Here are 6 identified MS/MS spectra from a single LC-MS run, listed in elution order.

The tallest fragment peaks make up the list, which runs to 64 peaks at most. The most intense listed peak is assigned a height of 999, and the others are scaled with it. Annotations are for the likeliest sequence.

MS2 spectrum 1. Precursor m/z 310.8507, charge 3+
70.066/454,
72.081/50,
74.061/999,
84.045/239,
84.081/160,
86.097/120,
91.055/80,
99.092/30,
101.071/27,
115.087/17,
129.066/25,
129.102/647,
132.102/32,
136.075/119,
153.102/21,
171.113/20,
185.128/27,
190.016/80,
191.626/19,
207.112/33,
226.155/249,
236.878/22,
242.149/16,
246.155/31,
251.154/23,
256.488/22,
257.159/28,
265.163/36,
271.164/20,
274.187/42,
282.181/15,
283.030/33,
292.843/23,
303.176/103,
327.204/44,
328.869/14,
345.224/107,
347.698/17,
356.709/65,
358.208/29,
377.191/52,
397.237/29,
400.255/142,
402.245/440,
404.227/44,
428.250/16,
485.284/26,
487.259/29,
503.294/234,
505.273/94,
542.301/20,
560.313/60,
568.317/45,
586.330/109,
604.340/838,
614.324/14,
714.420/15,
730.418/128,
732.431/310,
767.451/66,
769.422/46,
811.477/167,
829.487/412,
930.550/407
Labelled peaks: 274.187 (y2) | 345.224 (y3) | 402.245 (y4) | 503.294 (y5) | 604.340 (y6) | 732.431 (y7) | 829.487 (y8) | 327.204 (b3) | 428.250 (b4) | 257.159 (y2-NH3) | 485.284 (y5-H2O) | 714.420 (y7-H2O) | 358.208 (y7-NH3++) | 811.477 (y8-H2O) | 74.061 (a1) | 171.113 (a2) | 400.255 (a4) | 101.071 (int GA-CO) | 129.066 (int GA) | 226.155 (int PK) | 70.066 (immonium P) | 72.081 (immonium V) | 84.081 (immonium K-NH3)
Likeliest peptide: TPKTTGARV
Reliability: high, 99%

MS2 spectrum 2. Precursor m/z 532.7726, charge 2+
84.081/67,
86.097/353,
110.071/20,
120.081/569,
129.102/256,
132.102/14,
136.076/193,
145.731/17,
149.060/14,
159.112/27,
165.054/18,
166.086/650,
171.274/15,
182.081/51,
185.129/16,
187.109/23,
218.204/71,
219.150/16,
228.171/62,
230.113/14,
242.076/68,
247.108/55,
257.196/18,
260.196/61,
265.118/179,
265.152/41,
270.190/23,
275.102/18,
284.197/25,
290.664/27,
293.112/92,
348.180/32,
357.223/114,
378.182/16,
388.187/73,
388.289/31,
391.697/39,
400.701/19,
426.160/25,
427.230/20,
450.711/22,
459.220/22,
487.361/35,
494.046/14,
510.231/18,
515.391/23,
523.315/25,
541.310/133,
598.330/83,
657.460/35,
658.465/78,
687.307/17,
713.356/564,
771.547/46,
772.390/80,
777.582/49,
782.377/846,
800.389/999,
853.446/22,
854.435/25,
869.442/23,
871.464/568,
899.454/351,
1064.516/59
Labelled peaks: 166.086 (y1) | 265.152 (y2) | 270.190 (b2) | 357.223 (b3) | 541.310 (b5) | 598.330 (b6) | 713.356 (b7) | 800.389 (b8) | 400.701 (b8++) | 899.454 (b9) | 290.664 (b6-H2O++) | 348.180 (b7-H2O++) | 782.377 (b8-H2O) | 391.697 (b8-H2O++) | 772.390 (a8) | 871.464 (a9) | 159.112 (int SV-CO) | 187.109 (int SV) | 86.097 (immonium L/I) | 120.081 (immonium F)
Likeliest peptide: RLSPSGDSVF
Reliability: high, 99%

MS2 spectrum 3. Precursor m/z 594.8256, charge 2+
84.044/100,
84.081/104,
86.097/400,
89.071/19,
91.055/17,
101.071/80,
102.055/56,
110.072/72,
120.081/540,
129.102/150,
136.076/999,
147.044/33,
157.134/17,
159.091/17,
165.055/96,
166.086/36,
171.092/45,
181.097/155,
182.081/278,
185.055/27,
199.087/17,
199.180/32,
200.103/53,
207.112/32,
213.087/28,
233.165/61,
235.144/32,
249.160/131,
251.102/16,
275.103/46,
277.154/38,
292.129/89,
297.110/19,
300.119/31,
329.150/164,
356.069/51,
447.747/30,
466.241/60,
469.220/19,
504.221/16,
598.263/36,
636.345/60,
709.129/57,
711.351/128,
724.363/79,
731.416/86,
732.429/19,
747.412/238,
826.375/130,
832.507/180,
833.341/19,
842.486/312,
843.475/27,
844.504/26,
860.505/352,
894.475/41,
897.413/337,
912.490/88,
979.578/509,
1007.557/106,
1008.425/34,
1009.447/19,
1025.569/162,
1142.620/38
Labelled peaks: 182.081 (y1) | 329.150 (y2) | 912.490 (y7) | 1025.569 (y8) | 277.154 (b2) | 747.412 (b6) | 860.505 (b7) | 1007.557 (b8) | 894.475 (y7-H2O) | 447.747 (y7-H2O++) | 842.486 (b7-H2O) | 843.475 (b7-NH3) | 249.160 (a2) | 832.507 (a7) | 84.044 (immonium E-H2O) | 84.081 (immonium K-NH3) | 86.097 (immonium L/I) | 102.055 (immonium E) | 120.081 (immonium F) | 136.076 (immonium Y)
Likeliest peptide: YLERGKLFY
Reliability: high, 99%
Probable second peptide in the scan: YQADIERMY/2 at m/z 594.77, with 292.129 (b2) | 469.220 (y3) | 598.263 (y4) | 711.351 (y5) | 826.375 (y6) | 897.413 (y7)

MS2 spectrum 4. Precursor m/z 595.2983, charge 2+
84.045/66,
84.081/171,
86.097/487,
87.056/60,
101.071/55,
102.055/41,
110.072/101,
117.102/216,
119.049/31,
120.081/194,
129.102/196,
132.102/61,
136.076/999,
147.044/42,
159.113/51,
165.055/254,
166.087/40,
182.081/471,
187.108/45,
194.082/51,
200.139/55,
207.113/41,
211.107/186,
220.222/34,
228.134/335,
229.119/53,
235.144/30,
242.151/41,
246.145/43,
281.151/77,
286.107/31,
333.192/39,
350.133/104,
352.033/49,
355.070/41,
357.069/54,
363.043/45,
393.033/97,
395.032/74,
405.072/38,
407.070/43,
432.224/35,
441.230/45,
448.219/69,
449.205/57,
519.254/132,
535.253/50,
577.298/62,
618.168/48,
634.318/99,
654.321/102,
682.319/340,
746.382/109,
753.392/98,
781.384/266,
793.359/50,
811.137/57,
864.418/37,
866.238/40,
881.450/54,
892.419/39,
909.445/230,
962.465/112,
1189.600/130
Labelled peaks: 182.081 (y1) | 281.151 (y2) | 962.465 (y8) | 228.134 (b2) | 432.224 (b4) | 746.382 (b7) | 909.445 (b8) | 211.107 (b2-NH3) | 892.419 (b8-NH3) | 200.139 (a2) | 881.450 (a8) | 333.192 (int FGK) | 350.133 (int DAY) | 448.219 (int FGKD) | 449.205 (int DAYV) | 84.045 (immonium Q-NH3) | 84.081 (immonium K-NH3) | 101.071 (immonium Q) | 120.081 (immonium F) | 136.076 (immonium Y)
Likeliest peptide: VQFGKDAYVY
Reliability: high, 99%

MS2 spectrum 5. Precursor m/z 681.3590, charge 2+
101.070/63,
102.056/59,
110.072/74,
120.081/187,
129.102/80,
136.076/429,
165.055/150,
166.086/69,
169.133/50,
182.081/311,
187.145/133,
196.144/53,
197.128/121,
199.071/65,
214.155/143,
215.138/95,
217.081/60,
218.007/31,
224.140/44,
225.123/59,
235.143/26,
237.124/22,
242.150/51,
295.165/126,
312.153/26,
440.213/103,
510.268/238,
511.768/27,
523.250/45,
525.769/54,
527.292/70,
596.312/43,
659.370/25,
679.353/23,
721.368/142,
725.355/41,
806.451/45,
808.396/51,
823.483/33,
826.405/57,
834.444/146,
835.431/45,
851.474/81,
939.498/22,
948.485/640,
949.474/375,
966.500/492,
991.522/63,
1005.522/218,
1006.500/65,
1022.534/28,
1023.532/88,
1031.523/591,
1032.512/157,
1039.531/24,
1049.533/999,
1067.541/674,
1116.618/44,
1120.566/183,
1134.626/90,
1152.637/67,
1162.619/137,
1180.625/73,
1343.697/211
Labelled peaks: 182.081 (y1) | 295.165 (y2) | 991.522 (y9) | 1120.566 (y10) | 242.150 (b2) | 527.292 (b4) | 851.474 (b8) | 966.500 (b9) | 1067.541 (b10) | 1180.625 (b11) | 224.140 (b2-H2O) | 225.123 (b2-NH3) | 510.268 (b4-NH3) | 721.368 (b7-NH3) | 834.444 (b8-NH3) | 948.485 (b9-H2O) | 949.474 (b9-NH3) | 1049.533 (b10-H2O) | 525.769 (b10-NH3++) | 1162.619 (b11-H2O) | 101.070 (a1) | 214.155 (a2) | 823.483 (a8) | 1152.637 (a11) | 187.145 (int TL-CO) | 197.128 (int TL-H2O) | 199.071 (int DT-H2O) | 215.138 (int TL) | 217.081 (int DT) | 440.213 (int PGGLD) | 102.056 (immonium E) | 136.076 (immonium Y)
Likeliest peptide: QLERPGGLDTLY
Reliability: high, 99%

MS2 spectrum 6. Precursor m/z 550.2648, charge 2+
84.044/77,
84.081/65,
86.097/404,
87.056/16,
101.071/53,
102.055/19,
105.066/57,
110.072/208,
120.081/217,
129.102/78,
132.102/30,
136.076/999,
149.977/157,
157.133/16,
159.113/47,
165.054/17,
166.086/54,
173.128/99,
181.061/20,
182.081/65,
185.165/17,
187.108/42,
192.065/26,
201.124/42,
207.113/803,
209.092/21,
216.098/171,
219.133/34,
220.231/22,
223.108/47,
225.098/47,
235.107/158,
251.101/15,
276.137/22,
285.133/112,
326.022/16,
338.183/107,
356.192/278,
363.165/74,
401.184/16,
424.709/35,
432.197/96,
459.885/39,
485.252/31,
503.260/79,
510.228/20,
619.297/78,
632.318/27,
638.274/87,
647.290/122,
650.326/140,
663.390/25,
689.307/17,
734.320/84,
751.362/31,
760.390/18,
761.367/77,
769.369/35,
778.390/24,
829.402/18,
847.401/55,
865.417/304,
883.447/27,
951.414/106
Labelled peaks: 132.102 (y1) | 219.133 (y2) | 356.192 (y3) | 503.260 (y4) | 650.326 (y5) | 778.390 (y6) | 865.417 (y7) | 235.107 (b2) | 201.124 (y2-H2O) | 338.183 (y3-H2O) | 485.252 (y4-H2O) | 632.318 (y5-H2O) | 761.367 (y6-NH3) | 847.401 (y7-H2O) | 432.197 (b7-H2O++) | 207.113 (a2) | 216.098 (int SQ) | 223.108 (int YS-CO) | 225.098 (int HS) | 251.101 (int YS) | 285.133 (int FH) | 363.165 (int SQF) | 84.044 (immonium Q-NH3) | 86.097 (immonium L/I) | 101.071 (immonium Q) | 110.072 (immonium H) | 120.081 (immonium F) | 136.076 (immonium Y)
Likeliest peptide: AYSQFFHSL
Reliability: high, 99%

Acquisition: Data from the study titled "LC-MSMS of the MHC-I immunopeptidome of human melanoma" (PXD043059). Source species: Homo sapiens. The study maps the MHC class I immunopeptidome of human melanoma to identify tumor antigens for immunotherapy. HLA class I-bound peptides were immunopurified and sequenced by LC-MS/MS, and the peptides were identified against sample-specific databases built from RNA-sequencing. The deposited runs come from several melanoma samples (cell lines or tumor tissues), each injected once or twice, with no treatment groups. Conditions of this sample: extract: MHC class I immunoprecipitated peptides. Enzyme field: none; sample not digested. Instrument used: orbitrap.